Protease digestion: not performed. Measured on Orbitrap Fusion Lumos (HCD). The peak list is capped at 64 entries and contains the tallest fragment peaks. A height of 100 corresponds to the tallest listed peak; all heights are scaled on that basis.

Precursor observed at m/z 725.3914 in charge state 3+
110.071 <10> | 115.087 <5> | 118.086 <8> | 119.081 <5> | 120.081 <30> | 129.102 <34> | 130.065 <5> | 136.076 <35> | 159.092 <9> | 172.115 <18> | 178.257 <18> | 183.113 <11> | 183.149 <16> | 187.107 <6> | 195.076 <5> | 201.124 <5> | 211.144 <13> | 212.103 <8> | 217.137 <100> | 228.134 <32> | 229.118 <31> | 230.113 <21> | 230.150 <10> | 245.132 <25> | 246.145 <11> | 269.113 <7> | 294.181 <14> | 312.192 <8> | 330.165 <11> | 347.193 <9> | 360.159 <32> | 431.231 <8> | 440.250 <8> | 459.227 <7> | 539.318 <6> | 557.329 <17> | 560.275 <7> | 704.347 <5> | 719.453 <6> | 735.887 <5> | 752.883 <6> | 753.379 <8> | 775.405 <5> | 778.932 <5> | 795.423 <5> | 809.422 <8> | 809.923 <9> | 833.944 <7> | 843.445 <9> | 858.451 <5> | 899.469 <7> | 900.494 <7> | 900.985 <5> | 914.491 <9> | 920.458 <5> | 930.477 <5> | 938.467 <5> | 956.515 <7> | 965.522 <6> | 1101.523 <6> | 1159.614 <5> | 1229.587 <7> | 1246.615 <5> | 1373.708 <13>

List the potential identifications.
MIDVTKSYYQKFLPLTQV
Confidence: 99%

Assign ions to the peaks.
118.086 y1
120.081 immonium F
136.076 immonium Y
183.113 internal VT-H2O
183.149 internal LP-CO
201.124 internal VT
211.144 internal LP
212.103 internal TQ-H2O
217.137 a2
228.134 y2-H2O
229.118 y2-NH3
230.113 internal TQ
230.150 internal TK
245.132 b2
246.145 y2
294.181 internal PLT-H2O
312.192 internal PLT
330.165 y3-NH3
347.193 y3
360.159 b3
431.231 a4
440.250 internal PLTQ
459.227 b4
539.318 y5-H2O
557.329 y5
560.275 b5
752.883 b12++
753.379 b12++ M+1
775.405 b7
809.422 b13++
809.923 b13++ M+1
914.491 b15++
920.458 b8-H2O
938.467 b8
965.522 y16++
1101.523 b9
1229.587 b10

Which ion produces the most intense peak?
The m/z 217.137 peak is a2, meaning the first 2 residues (MI), charge 1+, minus CO.

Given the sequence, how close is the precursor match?
The deviation from the calculated m/z of 725.3904 is +1.4 ppm.

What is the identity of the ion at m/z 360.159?
That peak, m/z 360.159, is b3: the first 3 residues (MID), charge 1+.

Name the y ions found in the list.
y1, y2, y3, y5 and y16.